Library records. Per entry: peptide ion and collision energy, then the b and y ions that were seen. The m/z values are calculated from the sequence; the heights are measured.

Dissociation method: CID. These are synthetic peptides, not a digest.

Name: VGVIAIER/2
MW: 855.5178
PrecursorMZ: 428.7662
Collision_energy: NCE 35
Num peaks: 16
157.097 7 b2
175.119 4 y1
256.166 39 b3
301.187 1 y5^2+
304.162 13 y2
350.721 26 y6^2+
369.250 37 b4
379.232 1 y7^2+
417.246 44 y3
440.287 20 b5
488.283 100 y4
553.371 10 b6
601.367 89 y5
682.413 4 b7
700.435 17 y6
757.457 16 y7

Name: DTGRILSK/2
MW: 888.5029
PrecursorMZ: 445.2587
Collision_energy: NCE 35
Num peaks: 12
147.113 3 y1
217.082 2 b2
234.145 6 y2
337.221 3 y6^2+
347.229 2 y3
372.206 1 b7^2+
387.745 100 y7^2+
430.204 3 b4
543.289 2 b5
656.373 13 b6
673.436 5 y6
743.405 9 b7

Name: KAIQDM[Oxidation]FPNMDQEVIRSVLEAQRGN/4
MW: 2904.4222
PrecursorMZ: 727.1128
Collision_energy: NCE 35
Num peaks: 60
273.143 1 y5^2+
313.223 1 b3
337.664 2 y6^2+
346.183 6 y3
394.206 18 y7^2+
425.710 1 b7^2+
441.282 3 b4
443.741 1 y8^2+
474.242 29 y4
531.258 6 b9^2+
533.625 2 y14^3+
545.279 36 y5
556.309 4 b5
565.307 7 y10^2+
571.967 1 y15^3+
596.778 11 b10^2+
615.648 1 y16^3+
621.849 18 y11^2+
644.982 35 b16^3+
653.662 4 y17^3+
654.292 14 b11^2+
671.383 16 y12^2+
674.322 80 y6
686.013 39 y18^3+
703.344 11 b6
707.015 26 b18^3+
718.321 15 b12^2+
735.905 16 y13^2+
744.710 30 b19^3+
782.842 15 b13^2+
784.047 11 y20^3+
787.406 100 y7
799.934 18 y14^2+
811.403 31 b21^3+
822.390 7 y21^3+
832.376 15 b14^2+
850.413 25 b7
854.089 8 b22^3+
857.448 25 y15^2+
865.076 4 y22^3+
886.474 2 y8
888.918 12 b15^2+
902.771 10 y23^3+
906.123 44 b23^3+
922.968 12 y16^2+
925.130 44 b24^3+
926.450 14 y24^3+
947.466 1 b8
966.969 8 b16^2+
973.506 2 y9
979.989 7 y17^2+
1010.485 25 b17^2+
1028.516 18 y18^2+
1060.019 95 b18^2+
1061.508 22 b9
1116.561 15 b19^2+
1181.083 6 b20^2+
1192.549 2 b10
1216.601 1 b21^2+
1307.576 1 b11

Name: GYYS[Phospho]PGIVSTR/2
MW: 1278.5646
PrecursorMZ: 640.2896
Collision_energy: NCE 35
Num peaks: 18
221.092 6 b2
276.167 7 y2
363.199 51 y3
365.216 2 y7^2+
384.155 10 b3
448.716 2 y8^2+
462.267 100 y4
530.247 44 y9^2+
551.154 7 b4
575.351 6 y5
705.228 2 b6
729.425 63 y7
818.312 9 b7
896.424 29 y8
917.380 3 b8
1004.412 2 b9
1059.487 7 y9
1105.460 1 b10

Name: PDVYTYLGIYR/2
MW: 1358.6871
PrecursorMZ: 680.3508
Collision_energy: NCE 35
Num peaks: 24
213.087 24 b2
311.190 2 y5^2+
312.155 34 b3
338.182 23 y2
392.721 2 y6^2+
443.245 4 y7^2+
451.266 15 y3
475.219 23 b4
508.288 80 y4
524.777 6 y8^2+
574.311 37 y9^2+
576.266 23 b5
621.372 57 y5
631.824 24 y10^2+
739.330 22 b6
784.435 71 y6
852.414 30 b7
885.483 99 y7
909.435 15 b8
1022.519 15 b9
1048.546 100 y8
1147.615 47 y9
1185.583 12 b10
1262.642 13 y10

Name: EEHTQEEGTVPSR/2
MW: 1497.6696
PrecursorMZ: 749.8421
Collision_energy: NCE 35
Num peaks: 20
262.151 1 y2
359.204 100 y3
396.151 10 b3
458.272 21 y4
497.199 6 b4
559.320 5 y5
616.341 36 y6
620.799 64 y11^2+
625.258 10 b5
685.321 11 y12^2+
745.384 7 y7
754.300 1 b6
874.427 28 y8
883.343 16 b7
940.364 3 b8
1002.485 31 y9
1041.412 11 b9
1103.533 33 y10
1140.480 45 b10
1240.592 1 y11

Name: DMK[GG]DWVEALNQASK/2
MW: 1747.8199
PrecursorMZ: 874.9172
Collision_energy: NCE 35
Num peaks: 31
305.182 7 y3
366.206 1 y7^2+
433.241 8 y4
489.213 36 b3
545.237 2 b8^2+
547.283 51 y5
573.301 1 y10^2+
604.240 22 b4
630.815 3 y11^2+
658.801 2 b10^2+
660.367 35 y6
722.830 1 b11^2+
731.405 64 y7
751.884 71 y12^2+
758.348 2 b12^2+
790.319 27 b5
801.865 4 b13^2+
817.404 26 y13^2+
860.447 100 y8
889.387 30 b6
959.516 65 y9
1018.430 24 b7
1089.467 18 b8
1145.595 57 y10
1202.551 34 b9
1260.622 72 y11
1316.594 7 b10
1444.653 9 b11
1502.760 1 y12
1515.690 9 b12
1602.722 5 b13

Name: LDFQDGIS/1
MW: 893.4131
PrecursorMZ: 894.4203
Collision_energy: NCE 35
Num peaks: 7
391.182 2 y4
504.245 3 b4
519.241 1 y5
619.272 8 b5
666.309 3 y6
676.294 9 b6
789.378 100 b7

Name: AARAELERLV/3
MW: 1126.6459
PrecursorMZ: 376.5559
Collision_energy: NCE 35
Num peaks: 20
118.086 4 y1
143.081 7 b2
185.614 6 b4^2+
231.170 3 y2
250.135 36 b5^2+
258.661 8 y4^2+
299.183 21 b3
306.677 54 b6^2+
315.203 49 y5^2+
370.220 49 b4
387.271 27 y3
415.243 3 y7^2+
449.249 19 b8^2+
493.293 82 y8^2+
499.262 52 b5
505.791 55 b9^2+
516.314 100 y4
528.812 67 y9^2+
612.346 11 b6
629.398 28 y5